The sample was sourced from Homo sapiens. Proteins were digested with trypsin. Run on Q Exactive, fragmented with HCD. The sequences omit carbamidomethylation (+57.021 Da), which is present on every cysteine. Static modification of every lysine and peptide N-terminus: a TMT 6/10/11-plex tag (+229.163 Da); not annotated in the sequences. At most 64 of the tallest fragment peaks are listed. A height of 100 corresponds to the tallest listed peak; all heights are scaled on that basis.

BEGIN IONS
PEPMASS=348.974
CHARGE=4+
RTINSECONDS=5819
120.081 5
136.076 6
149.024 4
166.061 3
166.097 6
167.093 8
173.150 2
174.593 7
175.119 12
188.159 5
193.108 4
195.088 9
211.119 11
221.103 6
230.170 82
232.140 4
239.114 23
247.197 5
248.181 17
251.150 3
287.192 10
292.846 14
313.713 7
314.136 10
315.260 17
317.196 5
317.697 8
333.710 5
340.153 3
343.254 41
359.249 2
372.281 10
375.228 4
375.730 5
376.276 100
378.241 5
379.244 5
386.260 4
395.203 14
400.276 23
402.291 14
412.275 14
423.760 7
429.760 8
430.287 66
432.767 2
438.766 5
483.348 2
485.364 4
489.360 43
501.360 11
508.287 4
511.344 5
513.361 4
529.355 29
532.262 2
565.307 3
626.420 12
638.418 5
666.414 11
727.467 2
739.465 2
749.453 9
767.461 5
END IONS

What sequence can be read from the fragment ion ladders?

The 4+ precursor at m/z 348.974 corresponds to a neutral mass of 1391.867 Da.

y series | from C-terminus | start H2O + H+ (19.018):
y1 376.276: +357.258 = K(+229.16)
y2 489.360: +113.084 = L/I
y3 626.420: +137.060 = H
y4 727.467: +101.047 = T
MH+ minus the last y ion: 665.41 = residues left unassigned

In the b series, reading runs from the N-terminus and begins at a proton (1.007):
b1 343.254: +342.247 = L/I with the terminal +229.16
b2 430.287: +87.033 = S
b3 529.355: +99.068 = V
b4 666.414: +137.059 = H
b5 767.461: +101.047 = T
Gap from the last b ion to MH+ - H2O: 607.40 = residues left unassigned

LSVHTHLK, calculated mass 1391.865 Da, is the peptide that was matched. The mass differences alone cannot distinguish L from I.

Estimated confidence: very high, 99%
Identified fragments: [(376.276, "y1"), (230.170, "intact tag"), (430.287, "b2"), (489.360, "y2"), (343.254, "b1"), (529.355, "b3"), (239.114, "internal-HT"), (315.260, "a1"), (412.275, "b2-H2O"), (402.291, "a2"), (626.420, "y3"), (666.414, "b4"), (211.119, "internal-HT-CO"), (501.360, "a3"), (749.453, "b5-H2O"), (313.713, "y3^2"), (423.760, "y5-H2O^2"), (221.103, "internal-HT-H2O"), (333.710, "b4^2"), (767.461, "b5"), (511.344, "b3-H2O"), (638.418, "a4"), (375.228, "b5-H2O^2"), (251.150, "internal-HL"), (739.465, "a5"), (359.249, "y1-NH3"), (432.767, "y5^2"), (727.467, "y4")]